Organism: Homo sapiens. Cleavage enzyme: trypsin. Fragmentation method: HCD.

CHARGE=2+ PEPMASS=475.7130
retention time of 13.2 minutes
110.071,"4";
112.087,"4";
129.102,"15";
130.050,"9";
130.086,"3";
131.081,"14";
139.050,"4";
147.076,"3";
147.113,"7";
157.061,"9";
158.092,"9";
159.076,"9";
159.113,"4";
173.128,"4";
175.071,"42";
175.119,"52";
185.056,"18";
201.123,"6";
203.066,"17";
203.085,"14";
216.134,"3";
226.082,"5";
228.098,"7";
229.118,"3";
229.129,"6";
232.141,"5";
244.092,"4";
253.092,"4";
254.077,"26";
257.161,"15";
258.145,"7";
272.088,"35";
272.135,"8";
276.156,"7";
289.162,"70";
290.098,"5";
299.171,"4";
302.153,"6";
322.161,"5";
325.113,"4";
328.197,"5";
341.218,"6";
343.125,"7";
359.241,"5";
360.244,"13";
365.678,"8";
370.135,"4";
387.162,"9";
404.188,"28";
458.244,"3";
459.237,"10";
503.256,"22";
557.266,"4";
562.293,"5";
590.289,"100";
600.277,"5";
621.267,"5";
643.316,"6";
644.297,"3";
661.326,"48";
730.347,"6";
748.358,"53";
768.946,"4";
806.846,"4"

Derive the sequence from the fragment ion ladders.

The precursor has m/z 475.7130 and charge 2+, which gives a neutral mass of 949.411 Da.

y-ion ladder, read starting at the C-terminus, from H2O plus a proton (19.018):
y1 175.119: +156.101 = R
y2 289.162: +114.043 = N
y3 404.188: +115.026 = D
y4 503.256: +99.068 = V
y5 590.289: +87.033 = S
y6 661.326: +71.037 = A
y7 748.358: +87.032 = S
From the end of the y ladder to the whole peptide (MH+): 202.06 = a gap that could be A + M, or D + S

The b ions, taken from the N-terminus, build up from a proton (1.007):
b2 203.066: +202.059 = a gap that could be A + M, or D + S
b3 290.098: +87.032 = S

These singly charged ions give only part of the sequence: {202.059}SASVDNR.

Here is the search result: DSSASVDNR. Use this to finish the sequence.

202.059 = DS (calculated 202.059)
Calculated mass 949.410 Da; observed 949.411 Da.

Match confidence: 0.99
Peaks accounted for:
y5 590.29
y2 289.16
y7 748.36
y1 175.12
y6 661.33
a2 175.07
b3-18 272.09
y3 404.19
y4 503.26
b2-18 185.06
b2 203.07
internal-SA-28 131.08
y1-17 158.09
internal-SA 159.08
y3-17 387.16
y2-17 272.14
y7-18^2+ 365.68
b4-18 343.13
internal-ASV 258.15
y7-18 730.35
y6-18 643.32
b3 290.10
y6-18^2+ 322.16
immonium R-17 112.09
y6-17 644.30